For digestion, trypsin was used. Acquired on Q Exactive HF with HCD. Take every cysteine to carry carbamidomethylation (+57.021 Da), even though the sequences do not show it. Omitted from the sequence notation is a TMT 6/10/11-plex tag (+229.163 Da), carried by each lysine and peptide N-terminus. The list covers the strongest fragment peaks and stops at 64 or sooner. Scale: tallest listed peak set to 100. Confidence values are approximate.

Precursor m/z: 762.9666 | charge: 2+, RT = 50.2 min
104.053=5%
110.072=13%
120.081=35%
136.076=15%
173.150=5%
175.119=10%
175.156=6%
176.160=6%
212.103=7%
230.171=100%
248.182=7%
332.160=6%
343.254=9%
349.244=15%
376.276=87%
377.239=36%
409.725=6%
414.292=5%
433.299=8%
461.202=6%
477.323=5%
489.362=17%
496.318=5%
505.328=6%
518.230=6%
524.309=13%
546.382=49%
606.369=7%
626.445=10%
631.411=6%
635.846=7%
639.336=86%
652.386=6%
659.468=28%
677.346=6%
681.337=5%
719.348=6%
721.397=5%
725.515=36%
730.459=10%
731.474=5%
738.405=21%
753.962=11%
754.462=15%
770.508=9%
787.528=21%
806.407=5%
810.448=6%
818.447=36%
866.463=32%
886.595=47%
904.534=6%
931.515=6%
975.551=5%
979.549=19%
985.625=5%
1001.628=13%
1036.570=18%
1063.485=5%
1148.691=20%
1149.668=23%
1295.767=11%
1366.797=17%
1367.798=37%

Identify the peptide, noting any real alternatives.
{"FFDVQLGIK": 0.99}

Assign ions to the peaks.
{"120.08": "F immonium", "230.17": "tag ion", "349.24": "a1", "376.28": "y1", "377.24": "b1", "489.36": "y2", "496.32": "a2", "524.31": "b2", "546.38": "y3", "639.34": "b3", "659.47": "y4", "738.41": "b4", "753.96": "precursor-18^2", "754.46": "precursor-18^2+i", "787.53": "y5", "866.46": "b5", "886.60": "y6", "979.55": "b6", "1001.63": "y7", "1036.57": "b7", "1148.69": "y8"}

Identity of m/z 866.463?
m/z 866.463: b5, the first 5 residues (FFDVQ), charge 1+.

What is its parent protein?
Mammalian ependymin-related protein 1 (Epdr1, Q5XII0), residues 191 to 199.